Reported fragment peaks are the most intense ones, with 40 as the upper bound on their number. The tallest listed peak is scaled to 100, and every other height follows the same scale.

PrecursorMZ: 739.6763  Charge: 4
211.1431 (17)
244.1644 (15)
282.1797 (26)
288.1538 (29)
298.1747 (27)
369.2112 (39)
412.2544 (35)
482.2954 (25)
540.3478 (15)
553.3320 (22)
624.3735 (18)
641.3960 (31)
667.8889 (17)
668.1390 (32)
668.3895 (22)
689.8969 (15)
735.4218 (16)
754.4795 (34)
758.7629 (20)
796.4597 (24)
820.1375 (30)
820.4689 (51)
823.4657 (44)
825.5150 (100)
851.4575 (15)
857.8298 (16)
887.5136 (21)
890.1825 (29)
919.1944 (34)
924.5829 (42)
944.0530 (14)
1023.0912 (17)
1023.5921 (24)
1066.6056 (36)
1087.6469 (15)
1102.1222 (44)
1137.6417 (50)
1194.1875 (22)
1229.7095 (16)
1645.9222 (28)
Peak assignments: 244.1644 -> y2, 412.2544 -> y4, 540.3478 -> y5, 641.3960 -> y6, 754.4795 -> y7, 825.5150 -> y8, 924.5829 -> y9, 1087.6469 -> y10, 1645.9222 -> y15, 823.4657 -> y15++, 887.5136 -> y16++, 944.0530 -> y17++, 1023.0912 -> y19++, 1066.6056 -> y20++, 1102.1222 -> y21++, 1137.6417 -> y22++, 758.7629 -> y22+++, 1194.1875 -> y23++, 796.4597 -> y23+++, 1229.7095 -> y24++, 820.1375 -> y24+++, 857.8298 -> y25+++, 890.1825 -> y26+++, 667.8889 -> y26++++, 919.1944 -> y27+++, 288.1538 -> b3, 298.1747 -> y3-NH3, 624.3735 -> y6-NH3, 735.4218 -> prec-NH3++++, 211.1431 -> internal PL, 282.1797 -> internal PLA, 369.2112 -> internal SPLA, 668.1390 -> y26++++ M+1, 668.3895 -> y26++++ M+2, 820.4689 -> y24+++ M+1, 1023.5921 -> y19++ M+1
Proposed peptide: TVSPLALAASSAIKPVTFNYVALTKPAPK
Reliability: 99%
PTMs: none; Molecular formula: C138H227N33O38; Monoisotopic mass: 2954.6845 Da; Error: -2.8 ppm; Explained intensity: 93%; Bonds covered: 20 of 28; Neutral mass: 2954.676 Da; Stretches of unproven order: T1-V2, S11-A12, P15-N19, P26-A27, P28-K29

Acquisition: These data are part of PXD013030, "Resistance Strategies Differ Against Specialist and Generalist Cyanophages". The sample: organism: Synechococcus; treatment: cyanophage infection. Digestion of the proteins employed trypsin. MS/MS on Q Exactive, fragmentation by HCD.